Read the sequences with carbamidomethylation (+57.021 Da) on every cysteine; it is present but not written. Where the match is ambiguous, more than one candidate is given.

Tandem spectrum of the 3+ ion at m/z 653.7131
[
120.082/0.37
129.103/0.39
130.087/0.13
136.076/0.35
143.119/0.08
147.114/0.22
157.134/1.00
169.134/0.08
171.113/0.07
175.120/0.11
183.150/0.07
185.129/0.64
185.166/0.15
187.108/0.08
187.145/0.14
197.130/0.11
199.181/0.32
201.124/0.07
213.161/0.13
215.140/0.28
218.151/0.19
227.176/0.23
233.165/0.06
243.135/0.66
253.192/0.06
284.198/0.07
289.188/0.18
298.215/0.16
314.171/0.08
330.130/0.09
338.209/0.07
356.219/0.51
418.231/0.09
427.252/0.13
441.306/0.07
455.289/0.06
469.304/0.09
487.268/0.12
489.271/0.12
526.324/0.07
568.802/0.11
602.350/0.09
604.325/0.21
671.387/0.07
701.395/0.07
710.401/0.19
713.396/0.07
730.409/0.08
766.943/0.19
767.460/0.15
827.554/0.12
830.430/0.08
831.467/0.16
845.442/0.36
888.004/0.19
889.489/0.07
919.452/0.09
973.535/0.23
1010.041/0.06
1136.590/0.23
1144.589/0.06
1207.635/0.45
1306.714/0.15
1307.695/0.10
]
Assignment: ALLELLVAYKDQLAEAAK
Assignment confidence: high
Modified residues: none
Formula: C90H151N21O27
Calculated monoisotopic mass: 1958.1088 Da
Precursor error: +4.4 ppm
Intensity explained: 82%
Backbone bonds with an ion: 16 of 17
Neutral mass: 1958.117 Da
Residues whose order the peaks leave open: A1-L2
Labelled peaks:
- y1-H2O, 129.103
- y1-NH3, 130.087
- Imm-Y, 136.076
- internal VA-CO, 143.119
- y1, 147.114
- a2, 157.134
- internal VA, 171.113
- b2, 185.129
- internal LV-CO, 185.166
- internal LL-CO, 199.181
- y2-NH3, 201.124
- internal LV, 213.161
- internal LE-CO, 215.140
- y2, 218.151
- internal LL, 227.176
- internal LE, 243.135
- internal LVA, 284.198
- y3, 289.188
- b3, 298.215
- internal LAE, 314.171
- internal LLE-H2O, 338.209
- internal LLE, 356.219
- y4, 418.231
- b4, 427.252
- internal ELLV, 455.289
- internal LLEL, 469.304
- y9^2, 487.268
- y5, 489.271
- y10^2, 568.802
- y6, 602.350
- y11^2, 604.325
- y13-H2O^2, 701.395
- y13^2, 710.401
- y7-NH3, 713.396
- y7, 730.409
- y14^2, 766.943
- y15^2, 831.467
- y8, 845.442
- y16^2, 888.004
- y9, 973.535
- y10, 1136.590
- y11, 1207.635
- y12, 1306.714

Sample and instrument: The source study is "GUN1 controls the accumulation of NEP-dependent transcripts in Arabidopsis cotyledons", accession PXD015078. Taxon: Arabidopsis thaliana. The sample: strain: Col-0; genotype: wild type; material: seedlings (cotyledons); treatment: none (no lincomycin); time: 6 days after sowing; extract: soluble protein fraction. The proteins had been digested by trypsin. Instrument for these spectra: Q Exactive.